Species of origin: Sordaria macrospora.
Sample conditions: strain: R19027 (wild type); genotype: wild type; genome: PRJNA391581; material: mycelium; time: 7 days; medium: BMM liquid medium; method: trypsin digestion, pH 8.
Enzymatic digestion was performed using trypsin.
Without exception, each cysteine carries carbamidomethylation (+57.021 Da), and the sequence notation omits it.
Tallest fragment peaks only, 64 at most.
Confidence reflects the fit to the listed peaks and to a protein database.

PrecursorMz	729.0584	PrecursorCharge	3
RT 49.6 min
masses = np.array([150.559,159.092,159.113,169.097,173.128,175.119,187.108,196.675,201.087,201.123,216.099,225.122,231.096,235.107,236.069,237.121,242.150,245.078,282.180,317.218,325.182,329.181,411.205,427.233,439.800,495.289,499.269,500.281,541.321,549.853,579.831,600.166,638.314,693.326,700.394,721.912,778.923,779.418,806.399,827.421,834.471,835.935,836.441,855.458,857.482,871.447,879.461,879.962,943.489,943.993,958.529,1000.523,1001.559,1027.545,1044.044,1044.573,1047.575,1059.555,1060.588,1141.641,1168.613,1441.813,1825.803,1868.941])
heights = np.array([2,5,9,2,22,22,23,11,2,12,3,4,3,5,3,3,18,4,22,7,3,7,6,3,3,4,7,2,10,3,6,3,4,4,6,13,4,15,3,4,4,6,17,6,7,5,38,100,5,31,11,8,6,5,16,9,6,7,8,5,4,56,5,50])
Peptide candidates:
#1 VSLQSNDGQVITVDRVVAER 0.90
Formula: C91H157N29O33
Precursor error: +1.6 ppm
Explained intensity: 36%
Protein: E3 ubiquitin ligase complex SCF subunit (SMACR_01944, A0A8S8ZGP0)
Location: 12-31
Species: Sordaria macrospora
Neutral mass: 2184.153 Da
Peak labels:
  159.113 a2+
  169.097 b2-H2O+
  175.119 y1+
  187.108 b2+
  282.180 b3-H2O+
  329.181 int SLQ
  778.923 y14++
  879.461 y16++
  943.489 y17++
  1027.545 y9-NH3+
  1044.573 y9+
  1441.813 y13+
  1868.941 y17-NH3+